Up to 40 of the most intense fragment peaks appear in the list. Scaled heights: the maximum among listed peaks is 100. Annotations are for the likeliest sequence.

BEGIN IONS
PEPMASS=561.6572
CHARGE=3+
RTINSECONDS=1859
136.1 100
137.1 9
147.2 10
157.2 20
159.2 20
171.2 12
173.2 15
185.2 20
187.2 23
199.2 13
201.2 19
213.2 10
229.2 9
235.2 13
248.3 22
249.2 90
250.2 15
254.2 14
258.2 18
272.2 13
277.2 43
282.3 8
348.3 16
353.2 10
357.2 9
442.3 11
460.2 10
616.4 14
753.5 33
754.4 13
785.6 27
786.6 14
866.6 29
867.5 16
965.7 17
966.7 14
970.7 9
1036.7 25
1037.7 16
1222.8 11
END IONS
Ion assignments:
mz,ion
147.2,y1
248.3,y2
460.2,y4
616.4,y5
753.5,y6
866.6,y7
965.7,y8
1036.7,y9
1222.8,y11
785.6,y14++
277.2,b2
348.3,b3
442.3,y4-H2O
249.2,a2
136.1,imm(Y)
754.4,y6 isotope
867.5,y7 isotope
1037.7,y9 isotope
Top hit: LYALSVAVIHRPDTK
Confidence: firm, 99%
Modifications: none
Elemental formula: C77H127N21O21
Calculated mass: 1681.9515 Da
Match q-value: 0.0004
Protein's organism: Apis mellifera
Neutral mass: 1681.950 Da
Cleavage: one end was not made by the enzyme
Order not fixed by the main ion series: S5-V6, P12-D13

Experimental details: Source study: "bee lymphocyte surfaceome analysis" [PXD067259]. Sampled organism(s): Apis mellifera. Sample details: material: hemocytes; extract: cell-surface tryptic shaving peptides. The sample was digested using trypsin. Note that the data were acquired on Orbitrap Exploris 240 with HCD fragmentation. MS2 resolution: low (0.5 m/z tolerance).